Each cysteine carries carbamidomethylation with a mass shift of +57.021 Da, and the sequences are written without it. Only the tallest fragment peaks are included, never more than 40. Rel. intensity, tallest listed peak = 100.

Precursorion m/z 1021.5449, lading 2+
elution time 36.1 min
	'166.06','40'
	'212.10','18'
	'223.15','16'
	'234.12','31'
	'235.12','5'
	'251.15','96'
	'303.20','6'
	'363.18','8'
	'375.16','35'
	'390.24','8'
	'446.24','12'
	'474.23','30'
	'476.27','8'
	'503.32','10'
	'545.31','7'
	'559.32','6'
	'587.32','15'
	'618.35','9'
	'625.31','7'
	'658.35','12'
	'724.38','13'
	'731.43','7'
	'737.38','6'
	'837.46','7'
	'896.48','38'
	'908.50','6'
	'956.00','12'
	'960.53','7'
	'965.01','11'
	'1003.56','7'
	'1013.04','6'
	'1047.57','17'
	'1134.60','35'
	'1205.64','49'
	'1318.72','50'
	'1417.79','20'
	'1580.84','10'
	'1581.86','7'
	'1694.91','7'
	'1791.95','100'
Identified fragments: PN internal 212.10; a2 223.15; HP internal 235.12; b2 251.15; y3 303.20; PNY internal 375.16; y4 390.24; PNYV internal 474.23; y5 503.32; PNYVI internal 587.32; y6 618.35; b5 625.31; PNYVIA internal 658.35; b6 724.38; y7 731.43; b7 837.46; y17^2 896.48; b8 908.50; y18-H2O^2 956.00; y9 960.53; y18^2 965.01; precursor-NH3^2 1013.04; y10 1047.57; y11 1134.60; y12 1205.64; y13 1318.72; y14 1417.79; y15 1580.84; y16 1694.91; y17 1791.95
Proposed sequence: IHPNYVIASSTQIDLSGVK
Conf.: 99%
PTMs: none; Formula: C91H148N24O29; Calculated monoisotopic mass: 2041.0844 Da; Error: -4.5 ppm; Explained intensity: 83%; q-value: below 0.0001; Source protein: Large ribosomal subunit protein eL6 (NEZAVI_LOCUS12975, A0A9P0HM39); Neutral mass: 2041.075 Da; Order taken from the database: T11-Q12, G17-K19

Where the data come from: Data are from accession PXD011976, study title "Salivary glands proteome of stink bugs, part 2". The sample was sourced from Nezara viridula. Salivary glands from four mature females dissected, crushed and sonicated in extraction buffer; reduced, alkylated, cleaned up with a 2D Clean-Up Kit, digested in solution with trypsin; LC-MS/MS on Q Exactive Plus, positive ion mode. Recorded for this sample: material: salivary glands; sex and stage: mature female; extract: soluble protein extract, trypsin digest. Protease for the digest: trypsin. The instrument used was Q Exactive Plus.